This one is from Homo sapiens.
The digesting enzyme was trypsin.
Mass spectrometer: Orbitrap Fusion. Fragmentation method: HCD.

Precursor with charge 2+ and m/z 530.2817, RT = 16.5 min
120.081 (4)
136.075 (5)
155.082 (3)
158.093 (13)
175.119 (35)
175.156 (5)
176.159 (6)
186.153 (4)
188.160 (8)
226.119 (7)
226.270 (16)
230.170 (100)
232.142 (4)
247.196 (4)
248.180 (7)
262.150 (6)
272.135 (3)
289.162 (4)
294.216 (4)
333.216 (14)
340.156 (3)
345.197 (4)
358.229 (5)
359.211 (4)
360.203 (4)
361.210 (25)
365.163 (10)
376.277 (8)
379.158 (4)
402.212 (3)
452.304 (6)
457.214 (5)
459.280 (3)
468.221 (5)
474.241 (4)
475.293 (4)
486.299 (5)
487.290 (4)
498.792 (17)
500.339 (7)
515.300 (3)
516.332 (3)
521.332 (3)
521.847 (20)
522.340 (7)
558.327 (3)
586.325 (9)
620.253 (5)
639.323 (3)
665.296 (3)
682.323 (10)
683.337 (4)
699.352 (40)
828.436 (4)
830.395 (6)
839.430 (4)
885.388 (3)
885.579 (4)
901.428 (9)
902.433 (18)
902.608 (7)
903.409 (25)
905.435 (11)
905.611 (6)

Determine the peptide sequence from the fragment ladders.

Precursor at m/z 530.2817 and 2+, hence neutral mass 1058.549 Da.

Reading the y ions from the C-terminus, with water plus a proton (19.018) as the start:
y1 175.119: +156.101 = R
y2 232.142: +57.023 = G
y3 360.203: +128.061 = Q
y4 474.241: +114.038 = N
y6 699.352: +225.111 = perhaps P + Q (order unknown)
Gap between the last y ion and the whole peptide (MH+): 360.20 = M with the terminal +229.16

b series | from N-terminus | start H+ (1.007):
b1 361.210: +360.203 = M with the terminal +229.16
b3 586.325: +225.115 = perhaps P + Q (order unknown)
b5 828.436: +242.111 = perhaps E + L/I, or N + Q (order unknown)
Final b -> MH+ less water: 213.11 = perhaps G + R, or N + V (order unknown)

Sequence with mass gaps: (+229.16)-M{225.115}NQGR.

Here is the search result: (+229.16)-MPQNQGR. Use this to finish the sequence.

225.115 Da is PQ, whose residues add up to 225.111.
Total: 1058.549 Da calculated, 1058.549 Da from the precursor.

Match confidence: 0.95
Annotation: 158.093 [y1-NH3], 175.119 [y1], 230.170 [tag ion], 232.142 [y2], 333.216 [a1], 360.203 [y3], 361.210 [b1], 457.214 [y4-NH3], 468.221 [int PQNQ], 474.241 [y4], 558.327 [a3], 586.325 [b3], 682.323 [y6-NH3], 683.337 [b4-NH3], 699.352 [y6], 828.436 [b5]